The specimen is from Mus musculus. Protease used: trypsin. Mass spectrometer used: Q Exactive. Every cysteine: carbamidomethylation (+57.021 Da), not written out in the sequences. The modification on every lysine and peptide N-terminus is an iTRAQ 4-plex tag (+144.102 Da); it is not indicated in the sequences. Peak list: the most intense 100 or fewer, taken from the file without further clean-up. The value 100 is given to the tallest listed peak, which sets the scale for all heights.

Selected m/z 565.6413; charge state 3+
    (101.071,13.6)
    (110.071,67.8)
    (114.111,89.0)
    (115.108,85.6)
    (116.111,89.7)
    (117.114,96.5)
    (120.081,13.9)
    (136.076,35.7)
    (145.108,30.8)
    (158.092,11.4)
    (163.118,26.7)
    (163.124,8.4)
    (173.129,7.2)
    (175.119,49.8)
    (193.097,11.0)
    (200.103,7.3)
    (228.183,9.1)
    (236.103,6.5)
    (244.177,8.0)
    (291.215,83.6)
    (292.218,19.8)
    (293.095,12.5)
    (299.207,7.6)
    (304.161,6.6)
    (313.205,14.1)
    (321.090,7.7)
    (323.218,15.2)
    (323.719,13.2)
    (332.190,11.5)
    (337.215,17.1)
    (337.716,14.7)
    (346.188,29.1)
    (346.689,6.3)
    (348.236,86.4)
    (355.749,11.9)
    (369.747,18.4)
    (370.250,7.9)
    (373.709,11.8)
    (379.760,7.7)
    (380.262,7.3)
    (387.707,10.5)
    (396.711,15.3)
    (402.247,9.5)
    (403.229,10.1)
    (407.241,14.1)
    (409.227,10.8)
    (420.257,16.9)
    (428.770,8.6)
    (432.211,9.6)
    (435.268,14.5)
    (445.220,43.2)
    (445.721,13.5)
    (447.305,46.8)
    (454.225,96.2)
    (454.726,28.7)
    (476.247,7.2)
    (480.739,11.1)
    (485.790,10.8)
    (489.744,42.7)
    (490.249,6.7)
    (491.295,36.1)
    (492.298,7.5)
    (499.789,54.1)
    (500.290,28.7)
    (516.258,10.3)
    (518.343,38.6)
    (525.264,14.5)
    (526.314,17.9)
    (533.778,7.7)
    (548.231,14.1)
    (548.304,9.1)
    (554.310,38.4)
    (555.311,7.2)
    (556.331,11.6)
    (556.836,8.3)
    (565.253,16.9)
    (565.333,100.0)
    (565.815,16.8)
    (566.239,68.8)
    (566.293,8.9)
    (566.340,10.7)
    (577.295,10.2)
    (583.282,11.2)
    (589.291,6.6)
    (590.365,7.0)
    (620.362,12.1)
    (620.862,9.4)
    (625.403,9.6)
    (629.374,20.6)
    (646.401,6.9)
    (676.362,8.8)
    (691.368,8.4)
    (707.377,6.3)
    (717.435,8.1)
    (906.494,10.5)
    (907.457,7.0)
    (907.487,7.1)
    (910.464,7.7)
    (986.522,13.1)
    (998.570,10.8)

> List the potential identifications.
VYFHTDAAQAVGK
Conf.: confident, 99%

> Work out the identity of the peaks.
291.215 y1; 348.236 y2; 447.305 y3; 518.343 y4; 646.401 y5; 717.435 y6; 244.177 b1; 407.241 b2; 554.310 b3; 691.368 b4; 346.188 b4++; 396.711 b5++; 454.225 b6++; 489.744 b7++; 525.264 b8++; 589.291 b9++; 629.374 y5-NH3; 387.707 b5-H2O++; 445.220 b6-H2O++; 480.739 b7-H2O++; 516.258 b8-H2O++; 526.314 a3; 200.103 AQ internal; 101.071 imm Q; 110.071 imm H; 120.081 imm F; 136.076 imm Y; 145.108 whole tag; 114.111 reporter ion; 115.108 reporter ion; 116.111 reporter ion; 117.114 reporter ion; 292.218 y1 iso1; 346.689 b4++ iso1; 445.721 b6-H2O++ iso1; 454.726 b6++ iso1; 490.249 b7++ iso1; 555.311 b3 iso1

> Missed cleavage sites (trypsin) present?
Missed sites: 0.

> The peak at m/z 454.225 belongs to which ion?
The annotation at m/z 454.225 is b6++, which stands for the first 6 residues (VYFHTD), charge 2+.